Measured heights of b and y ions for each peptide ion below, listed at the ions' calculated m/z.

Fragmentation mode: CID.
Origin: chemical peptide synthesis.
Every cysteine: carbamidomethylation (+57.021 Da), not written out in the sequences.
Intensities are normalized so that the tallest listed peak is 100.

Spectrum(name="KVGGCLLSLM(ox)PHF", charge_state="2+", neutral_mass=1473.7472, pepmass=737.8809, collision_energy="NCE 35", peaks={228.171: (1, "b2"), 285.192: (6, "b3"), 303.145: (20, "y2"), 342.214: (2, "b4"), 364.710: (1, "b7²⁺"), 374.178: (2, "y6²⁺"), 400.198: (54, "y3"), 487.262: (4, "y8²⁺"), 502.244: (5, "b5"), 538.286: (3, "b10²⁺"), 547.233: (13, "y4"), 567.278: (3, "y9²⁺"), 586.812: (2, "b11²⁺"), 615.328: (13, "b6"), 624.299: (4, "y11²⁺"), 655.341: (87, "b12²⁺"), 660.317: (14, "y5"), 673.833: (45, "y12²⁺"), 728.412: (69, "b7"), 747.349: (31, "y6"), 815.444: (10, "b8"), 860.433: (25, "y7"), 928.528: (29, "b9"), 973.518: (13, "y8"), 1075.564: (100, "b10"), 1133.548: (6, "y9"), 1172.617: (4, "b11"), 1190.570: (4, "y10"), 1247.591: (33, "y11"), 1309.676: (2, "b12"), 1346.660: (13, "y12")})

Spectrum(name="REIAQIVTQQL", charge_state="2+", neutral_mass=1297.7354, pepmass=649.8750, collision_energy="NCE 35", peaks={260.160: (12, "y2"), 286.151: (1, "b2"), 356.211: (1, "b6²⁺"), 388.219: (6, "y3"), 399.235: (6, "b3"), 405.745: (4, "b7²⁺"), 456.269: (5, "b8²⁺"), 470.272: (7, "b4"), 489.267: (32, "y4"), 520.298: (9, "b9²⁺"), 584.328: (41, "b10²⁺"), 588.335: (22, "y5"), 598.331: (21, "b5"), 701.419: (13, "y6"), 711.415: (42, "b6"), 810.483: (100, "b7"), 829.478: (5, "y7"), 900.515: (10, "y8"), 911.531: (29, "b8"), 1013.599: (2, "y9"), 1039.589: (30, "b9")})

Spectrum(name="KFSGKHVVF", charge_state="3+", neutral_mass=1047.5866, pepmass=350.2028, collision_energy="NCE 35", peaks={166.086: (67, "y1"), 265.155: (7, "y2"), 276.171: (3, "b2"), 315.192: (2, "y5²⁺"), 343.703: (14, "y6²⁺"), 387.219: (3, "y7²⁺"), 392.727: (16, "b7²⁺"), 420.224: (12, "b4"), 442.261: (100, "b8²⁺"), 460.753: (19, "y8²⁺")})

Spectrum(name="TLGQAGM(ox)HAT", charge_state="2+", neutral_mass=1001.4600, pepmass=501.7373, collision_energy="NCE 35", peaks={215.139: (33, "b2"), 272.160: (4, "b3"), 328.162: (4, "y3"), 366.161: (2, "y7²⁺"), 394.671: (21, "y8²⁺"), 400.219: (12, "b4"), 406.690: (4, "b8²⁺"), 442.208: (26, "b9²⁺"), 451.213: (9, "y9²⁺"), 471.256: (13, "b5"), 475.197: (13, "y4"), 532.218: (28, "y5"), 603.255: (35, "y6"), 675.313: (2, "b7"), 731.314: (6, "y7"), 788.336: (100, "y8"), 812.372: (2, "b8"), 883.409: (2, "b9")})

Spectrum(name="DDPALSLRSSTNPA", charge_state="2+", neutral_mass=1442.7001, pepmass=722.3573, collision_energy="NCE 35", peaks={301.151: (5, "y3"), 328.114: (1, "b3"), 399.151: (6, "b4"), 402.198: (3, "y4"), 489.230: (3, "y5"), 512.235: (19, "b5"), 558.804: (1, "y11²⁺"), 576.262: (10, "y6"), 599.267: (8, "b6"), 607.330: (44, "y12²⁺"), 629.307: (15, "b12²⁺"), 664.844: (4, "y13²⁺"), 677.833: (13, "b13²⁺"), 712.351: (5, "b7"), 732.363: (13, "y7"), 845.448: (9, "y8"), 868.452: (17, "b8"), 932.480: (30, "y9"), 955.484: (8, "b9"), 1042.516: (9, "b10"), 1045.564: (6, "y10"), 1116.601: (1, "y11"), 1143.564: (14, "b11"), 1257.607: (100, "b12")})

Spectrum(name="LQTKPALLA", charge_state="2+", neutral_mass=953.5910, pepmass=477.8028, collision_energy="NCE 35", peaks={203.139: (12, "y2"), 242.150: (35, "b2"), 320.195: (5, "b6²⁺"), 343.198: (8, "b3"), 421.261: (5, "y8²⁺"), 433.279: (100, "b8²⁺"), 471.293: (10, "b4"), 612.408: (8, "y6"), 713.456: (77, "y7"), 752.466: (25, "b7"), 865.551: (8, "b8")})

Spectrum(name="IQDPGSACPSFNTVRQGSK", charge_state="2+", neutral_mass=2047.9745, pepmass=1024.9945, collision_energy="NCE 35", peaks={575.326: (2, "y5"), 669.320: (2, "b7"), 690.838: (1, "y12²⁺"), 775.442: (1, "y7"), 829.351: (6, "b8"), 846.910: (100, "y16²⁺"), 889.485: (2, "y8"), 904.423: (4, "y17²⁺"), 951.942: (1, "b18²⁺"), 1220.638: (12, "y11"), 1380.669: (4, "y12"), 1451.706: (1, "y13"), 1692.812: (1, "y16")})